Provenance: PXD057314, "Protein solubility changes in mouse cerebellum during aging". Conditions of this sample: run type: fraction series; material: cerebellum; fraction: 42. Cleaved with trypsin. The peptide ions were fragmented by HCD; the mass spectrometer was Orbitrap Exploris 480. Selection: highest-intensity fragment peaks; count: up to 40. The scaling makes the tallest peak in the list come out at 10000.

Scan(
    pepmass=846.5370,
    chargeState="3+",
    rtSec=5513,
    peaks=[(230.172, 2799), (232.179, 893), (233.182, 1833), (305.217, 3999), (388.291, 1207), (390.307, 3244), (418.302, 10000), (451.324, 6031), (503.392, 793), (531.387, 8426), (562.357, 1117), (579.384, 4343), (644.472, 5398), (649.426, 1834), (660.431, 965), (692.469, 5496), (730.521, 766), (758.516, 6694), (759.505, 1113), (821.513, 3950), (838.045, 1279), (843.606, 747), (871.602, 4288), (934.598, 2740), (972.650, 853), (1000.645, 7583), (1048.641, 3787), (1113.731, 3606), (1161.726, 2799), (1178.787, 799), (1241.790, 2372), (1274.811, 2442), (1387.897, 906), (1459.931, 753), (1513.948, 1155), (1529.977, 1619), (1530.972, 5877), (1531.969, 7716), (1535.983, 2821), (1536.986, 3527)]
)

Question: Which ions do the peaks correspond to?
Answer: 451.324 [y1 +K(tmtpro)], 649.426 [y3 +PT], 1178.787 [y5 +PK(tmtpro)], 418.302 [b1 +(tmtpro)-L], 531.387 [b2 +L], 660.431 [b3 +E], 759.505 [b4 +V], 390.307 [a1], 503.392 [a2], 305.217 [intact tag]

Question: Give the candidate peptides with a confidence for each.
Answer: (tmtpro)-LLEVLSGETLPK(tmtpro)PTK(tmtpro)
Est. probability: 0.99

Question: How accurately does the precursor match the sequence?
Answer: The error is +9.1 ppm relative to the theoretical m/z of 846.5293.